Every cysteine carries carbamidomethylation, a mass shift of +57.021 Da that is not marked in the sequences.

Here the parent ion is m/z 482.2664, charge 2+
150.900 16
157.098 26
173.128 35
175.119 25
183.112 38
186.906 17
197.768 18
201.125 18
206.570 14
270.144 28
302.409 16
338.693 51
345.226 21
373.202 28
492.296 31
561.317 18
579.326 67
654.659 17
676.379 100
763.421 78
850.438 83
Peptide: ISSPSFIGR - very likely
Modified residues: none; Theoretical neutral mass: 962.5185 Da; Precursor error: -0.3 ppm; Bond coverage: 7 of 8; Order taken from the database: I7-G8
Fragment assignments: 173.128 is a2; 175.119 is y1; 183.112 is b2-H2O; 201.125 is b2; 270.144 is b3-H2O; 338.693 is y6 2+; 345.226 is y3; 373.202 is y7-H2O 2+; 492.296 is y4; 561.317 is y5-H2O; 579.326 is y5; 676.379 is y6; 763.421 is y7; 850.438 is y8

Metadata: Species sampled: Nicotiana benthamiana. Sample details: material: leaf; treatment: biotin labelling; extract: streptavidin enrichment of biotinylated proteins. Protease for the digest: trypsin. The instrument was Q Exactive, and the fragmentation method was HCD.